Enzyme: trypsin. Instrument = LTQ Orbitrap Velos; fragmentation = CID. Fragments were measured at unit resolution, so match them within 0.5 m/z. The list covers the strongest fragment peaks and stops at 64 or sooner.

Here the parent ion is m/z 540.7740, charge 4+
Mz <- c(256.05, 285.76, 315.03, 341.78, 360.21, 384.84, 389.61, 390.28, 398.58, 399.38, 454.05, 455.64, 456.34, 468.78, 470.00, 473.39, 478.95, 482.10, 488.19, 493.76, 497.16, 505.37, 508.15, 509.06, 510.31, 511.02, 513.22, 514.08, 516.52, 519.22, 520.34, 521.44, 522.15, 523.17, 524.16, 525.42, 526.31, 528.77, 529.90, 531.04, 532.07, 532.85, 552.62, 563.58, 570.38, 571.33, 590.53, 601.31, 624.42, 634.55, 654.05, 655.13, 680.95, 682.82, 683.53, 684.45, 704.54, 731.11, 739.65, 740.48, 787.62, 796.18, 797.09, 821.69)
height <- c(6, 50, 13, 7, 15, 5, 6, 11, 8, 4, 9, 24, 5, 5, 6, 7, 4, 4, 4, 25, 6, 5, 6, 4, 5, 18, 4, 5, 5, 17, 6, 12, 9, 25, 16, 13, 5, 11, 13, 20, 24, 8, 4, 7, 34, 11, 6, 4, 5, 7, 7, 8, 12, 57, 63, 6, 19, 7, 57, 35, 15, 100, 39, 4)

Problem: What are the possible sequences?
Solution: RGM(+15.99)TGYNPYVHAGGIPLGQR, 99%

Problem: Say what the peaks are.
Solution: 796.18 (b15++); 683.53 (y6+); 739.65 (b14++ or y14++); 285.76 (y5++); 740.48 (y7+); 570.38 (y5+); 455.64 (y13+++ or b12+++); 519.22 (b5+); 360.21 (y3+); 571.33 (y5+ M+1); 528.77 (b9++); 398.58 (b7++); 473.39 (y4+); 634.55 (y12++); 520.34 (b5+ M+1); 684.45 (y6+ M+1)

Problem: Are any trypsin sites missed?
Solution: missed=1; after R1.

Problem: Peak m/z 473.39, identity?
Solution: The peak at m/z 473.39 comes from y4+, that is, the last 4 residues (LGQR), charge 1+.